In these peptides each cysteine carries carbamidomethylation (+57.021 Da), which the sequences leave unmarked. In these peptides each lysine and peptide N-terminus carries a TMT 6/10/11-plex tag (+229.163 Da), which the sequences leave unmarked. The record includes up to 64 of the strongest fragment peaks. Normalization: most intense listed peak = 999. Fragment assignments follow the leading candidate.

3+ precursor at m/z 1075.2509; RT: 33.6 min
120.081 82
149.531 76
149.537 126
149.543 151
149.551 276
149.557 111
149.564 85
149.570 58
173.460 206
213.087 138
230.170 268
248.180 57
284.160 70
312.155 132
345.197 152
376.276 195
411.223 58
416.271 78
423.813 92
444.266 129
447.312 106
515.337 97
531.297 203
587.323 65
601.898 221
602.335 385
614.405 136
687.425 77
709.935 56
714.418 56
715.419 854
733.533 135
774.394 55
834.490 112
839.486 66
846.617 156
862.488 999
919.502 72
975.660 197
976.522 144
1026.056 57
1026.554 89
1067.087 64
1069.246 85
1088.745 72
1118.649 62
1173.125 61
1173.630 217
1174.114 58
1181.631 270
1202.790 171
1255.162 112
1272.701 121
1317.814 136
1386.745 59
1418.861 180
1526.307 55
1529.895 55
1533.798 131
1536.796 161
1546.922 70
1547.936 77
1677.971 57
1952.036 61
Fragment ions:
ion	m/z
y1 +K	376.276
y2 +K	733.533
y3 +L	846.617
y3 2+	423.813
y4 +E	975.660
y5 +L	1088.745
y6 +N	1202.790
y6 2+	601.898
y7 +D	1317.814
y8 +T	1418.861
y8 2+	709.935
y9 +Q	1546.922
y10 +M	1677.971
y10 2+	839.486
y11 2+ +C	919.502
y12 +N	1952.036
y12 2+	976.522
y13 2+ +V	1026.056
y16 2+ +PDV	1181.631
y17 2+ +F	1255.162
b1 +D	345.197
b2 +V	444.266
b3 +S	531.297
b4 +A	602.335
b5 +L	715.419
b6 +F	862.488
b9 +PDV	1173.630
b10 +V	1272.701
b11 +N	1386.745
y9-NH3	1529.895
y16-NH3 2+	1173.125
a2	416.271
a5	687.425
a6	834.490
precursor-H2O 3+	1069.246
int. PD	213.087
int. PDV	312.155
int. PDVV	411.223
F immonium	120.081
intact tag	230.170
y13 2+ isotope	1026.554
y9 isotope	1547.936
Peptide: DVSALFPDVVNCMQTDNLELKK (secure, 99%)
Monoisotopic mass: 3222.7237 Da
Precursor error: +2.2 ppm
Intensity explained: 75%
Protein: AP-1 complex subunit beta-1 (AP1B1, Q10567)
Observed mass: 3222.731 Da

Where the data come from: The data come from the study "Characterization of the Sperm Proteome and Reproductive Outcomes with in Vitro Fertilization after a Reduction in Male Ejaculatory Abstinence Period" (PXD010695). Taxon: Homo sapiens. Sample conditions: material: sperm from semen; clinical group: normal. The protease used was trypsin. MS2 spectra: HCD, acquired on Orbitrap Fusion.